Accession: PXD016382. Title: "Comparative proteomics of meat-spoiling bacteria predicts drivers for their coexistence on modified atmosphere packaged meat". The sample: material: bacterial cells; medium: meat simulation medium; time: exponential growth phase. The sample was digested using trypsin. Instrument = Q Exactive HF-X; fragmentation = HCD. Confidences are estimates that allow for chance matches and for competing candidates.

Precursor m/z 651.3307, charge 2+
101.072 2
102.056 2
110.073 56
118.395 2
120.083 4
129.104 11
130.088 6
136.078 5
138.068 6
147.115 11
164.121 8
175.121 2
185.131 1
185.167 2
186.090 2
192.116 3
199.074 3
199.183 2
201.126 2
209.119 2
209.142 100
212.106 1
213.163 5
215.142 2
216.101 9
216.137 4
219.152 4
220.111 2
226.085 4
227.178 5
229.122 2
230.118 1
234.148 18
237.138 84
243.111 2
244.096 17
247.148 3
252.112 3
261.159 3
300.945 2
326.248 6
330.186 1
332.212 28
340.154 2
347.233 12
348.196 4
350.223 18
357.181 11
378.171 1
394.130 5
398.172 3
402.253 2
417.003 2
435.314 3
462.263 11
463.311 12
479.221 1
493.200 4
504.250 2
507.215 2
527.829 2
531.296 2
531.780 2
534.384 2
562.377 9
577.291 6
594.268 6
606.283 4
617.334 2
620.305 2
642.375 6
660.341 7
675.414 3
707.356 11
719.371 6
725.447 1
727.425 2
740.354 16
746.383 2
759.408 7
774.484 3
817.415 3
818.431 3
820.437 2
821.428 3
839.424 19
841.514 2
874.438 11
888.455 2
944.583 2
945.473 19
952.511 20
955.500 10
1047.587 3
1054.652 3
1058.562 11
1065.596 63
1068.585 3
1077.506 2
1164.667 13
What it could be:
- NELADVEENIR (0.90)
Modifications: none; Elemental formula: C53H88N16O22; Source protein: Plasmid mobilization protein, truncated (C122C_0755, A0ABP2BCJ0); Species: Leuconostoc gasicomitatum; Order not shown by the fragments: N1-E2, N9-I10
Explained peaks: 945.473 = y8, 244.096 = b2, 874.438 = y7, 357.181 = b3, 1058.562 = y9, 216.101 = a2, 660.341 = y5, 759.408 = y6, 226.085 = b2-H2O, 531.296 = y4, 175.121 = y1, 340.154 = b3-NH3, 402.253 = y3, 102.056 = E immonium
Apparently also in the isolation window: HVLIVYDDLSK (2+), giving 147.115 = y1, 234.148 = y2, 237.138 = b2, 347.233 = y3, 350.223 = b3, 462.263 = y4, 463.311 = b4, 562.377 = b5, 577.291 = y5, 725.447 = b6, 740.354 = y6, 839.424 = y7, 952.511 = y8, 955.500 = b8, 1065.596 = y9, 1068.585 = b9, 1164.667 = y10